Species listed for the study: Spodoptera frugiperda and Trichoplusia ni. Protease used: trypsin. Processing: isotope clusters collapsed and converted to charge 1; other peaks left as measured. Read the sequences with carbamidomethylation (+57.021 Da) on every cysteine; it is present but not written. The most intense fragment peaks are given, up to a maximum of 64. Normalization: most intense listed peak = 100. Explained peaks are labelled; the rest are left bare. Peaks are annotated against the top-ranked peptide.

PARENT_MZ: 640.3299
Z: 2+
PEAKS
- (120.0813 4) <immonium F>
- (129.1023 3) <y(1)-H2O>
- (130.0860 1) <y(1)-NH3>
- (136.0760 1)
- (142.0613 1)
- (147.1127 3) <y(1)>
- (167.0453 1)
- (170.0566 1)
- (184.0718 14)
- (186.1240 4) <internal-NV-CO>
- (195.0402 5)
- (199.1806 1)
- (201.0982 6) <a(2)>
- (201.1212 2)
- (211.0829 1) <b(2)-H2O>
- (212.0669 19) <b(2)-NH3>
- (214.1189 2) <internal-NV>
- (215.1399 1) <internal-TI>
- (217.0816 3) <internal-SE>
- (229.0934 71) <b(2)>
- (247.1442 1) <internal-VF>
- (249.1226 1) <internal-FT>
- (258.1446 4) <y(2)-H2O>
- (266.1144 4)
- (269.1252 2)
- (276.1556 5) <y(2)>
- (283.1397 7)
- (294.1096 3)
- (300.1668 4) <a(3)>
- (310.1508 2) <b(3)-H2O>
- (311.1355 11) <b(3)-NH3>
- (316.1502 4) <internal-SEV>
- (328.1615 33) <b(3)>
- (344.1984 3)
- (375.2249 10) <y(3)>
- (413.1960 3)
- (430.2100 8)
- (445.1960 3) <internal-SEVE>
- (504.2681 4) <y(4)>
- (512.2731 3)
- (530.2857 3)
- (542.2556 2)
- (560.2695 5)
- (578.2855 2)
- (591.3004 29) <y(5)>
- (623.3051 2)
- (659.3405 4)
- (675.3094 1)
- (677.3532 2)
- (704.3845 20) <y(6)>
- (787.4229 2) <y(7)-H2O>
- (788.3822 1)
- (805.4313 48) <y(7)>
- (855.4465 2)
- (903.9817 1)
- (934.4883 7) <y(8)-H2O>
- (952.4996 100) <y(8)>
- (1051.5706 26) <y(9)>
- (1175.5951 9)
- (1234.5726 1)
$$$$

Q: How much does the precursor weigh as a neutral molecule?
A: First m/z − 1.00728, then × 2: 1278.645 Da.

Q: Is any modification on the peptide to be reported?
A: Nope.

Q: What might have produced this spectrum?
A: NNVFTISEVEK
How sure: 99%

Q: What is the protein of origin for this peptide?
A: SFRICE_008493 (SFRICE_008493, A0A2H1WYN9, Spodoptera frugiperda), residues 779 to 789; it is shared, with other genes numbering 2.

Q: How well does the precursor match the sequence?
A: Taking 640.3301 as the calculated m/z, the error equals -0.3 ppm.

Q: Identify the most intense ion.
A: m/z 952.4996 is labelled y(8), which refers to the last 8 residues (FTISEVEK), charge 1+.

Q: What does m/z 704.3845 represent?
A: At m/z 704.3845 the ion is y(6), which denotes the last 6 residues (ISEVEK), charge 1+.